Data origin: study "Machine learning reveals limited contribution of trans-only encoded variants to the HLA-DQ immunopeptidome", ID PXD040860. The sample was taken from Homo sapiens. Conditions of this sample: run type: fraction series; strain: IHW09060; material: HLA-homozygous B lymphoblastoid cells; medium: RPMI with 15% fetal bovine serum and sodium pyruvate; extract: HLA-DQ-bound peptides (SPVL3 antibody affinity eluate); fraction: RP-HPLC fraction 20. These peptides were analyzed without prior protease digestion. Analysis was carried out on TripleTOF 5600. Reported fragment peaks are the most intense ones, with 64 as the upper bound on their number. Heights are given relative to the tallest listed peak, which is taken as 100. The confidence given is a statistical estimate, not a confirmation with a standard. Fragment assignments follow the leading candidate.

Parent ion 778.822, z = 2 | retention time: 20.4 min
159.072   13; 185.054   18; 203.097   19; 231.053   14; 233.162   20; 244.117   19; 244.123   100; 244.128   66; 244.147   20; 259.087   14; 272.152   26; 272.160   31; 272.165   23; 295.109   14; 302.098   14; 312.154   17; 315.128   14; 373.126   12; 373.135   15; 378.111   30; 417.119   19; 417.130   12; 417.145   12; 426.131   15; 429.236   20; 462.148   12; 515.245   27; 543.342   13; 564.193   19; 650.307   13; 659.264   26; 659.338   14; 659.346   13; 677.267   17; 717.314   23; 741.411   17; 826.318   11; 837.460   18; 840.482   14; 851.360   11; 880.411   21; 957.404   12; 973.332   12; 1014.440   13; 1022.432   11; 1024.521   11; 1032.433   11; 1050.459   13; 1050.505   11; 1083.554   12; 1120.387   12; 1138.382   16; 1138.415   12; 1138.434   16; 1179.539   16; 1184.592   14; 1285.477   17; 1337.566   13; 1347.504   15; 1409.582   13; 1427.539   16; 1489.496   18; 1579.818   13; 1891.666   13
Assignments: 378.111 y3 +DDE, 564.193 y5 +GE, 677.267 y6 +L, 1138.415 y11, 1285.477 y12 +F, 159.072 b2 +SA, 272.160 b3 +I, 650.307 b7, 1050.459 b11, 1179.539 b12 +E, 1409.582 b14 +DD, 659.264 y6-H2O, 1120.387 y11-H2O, 1032.433 b11-H2O, 302.098 internal GED, 417.130 internal GEDD
Best match: SAIFSSGDDLGEDDE (99%)
Modified residues: none
Calculated monoisotopic mass: 1555.6162 Da
Explained intensity: 23%
Cleavages seen: 9 of 14
Source protein: Sortilin-related receptor (SORL1, Q92673)
Position in protein: 2183-2197
Order not fixed by the main ion series: S1-A2, S5-G7